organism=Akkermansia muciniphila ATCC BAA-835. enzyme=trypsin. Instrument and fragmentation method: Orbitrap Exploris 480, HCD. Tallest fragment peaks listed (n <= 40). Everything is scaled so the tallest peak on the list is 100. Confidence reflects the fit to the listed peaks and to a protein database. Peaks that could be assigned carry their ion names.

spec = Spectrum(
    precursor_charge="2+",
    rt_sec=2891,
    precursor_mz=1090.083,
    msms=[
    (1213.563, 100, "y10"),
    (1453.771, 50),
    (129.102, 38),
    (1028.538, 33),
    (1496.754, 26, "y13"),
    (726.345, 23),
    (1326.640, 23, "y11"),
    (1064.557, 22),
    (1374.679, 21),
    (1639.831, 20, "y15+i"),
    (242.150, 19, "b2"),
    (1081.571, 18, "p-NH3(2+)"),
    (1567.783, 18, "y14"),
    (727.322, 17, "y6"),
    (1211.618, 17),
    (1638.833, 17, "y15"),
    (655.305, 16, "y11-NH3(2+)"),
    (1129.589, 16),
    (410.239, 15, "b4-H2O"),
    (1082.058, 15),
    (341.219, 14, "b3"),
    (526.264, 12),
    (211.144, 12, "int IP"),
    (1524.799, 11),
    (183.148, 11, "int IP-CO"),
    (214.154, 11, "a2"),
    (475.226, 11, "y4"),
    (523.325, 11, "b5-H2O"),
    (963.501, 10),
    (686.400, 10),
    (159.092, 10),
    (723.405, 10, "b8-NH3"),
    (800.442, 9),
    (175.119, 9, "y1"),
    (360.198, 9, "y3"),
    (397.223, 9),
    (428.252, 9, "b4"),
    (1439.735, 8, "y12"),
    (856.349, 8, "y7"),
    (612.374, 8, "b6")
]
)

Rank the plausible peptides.
QLVSIAAGLIPFLEHDDANR (confidence 98%)

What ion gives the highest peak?
You are looking at y10 at m/z 1213.563, which corresponds to the last 10 residues (PFLEHDDANR), charge 1+.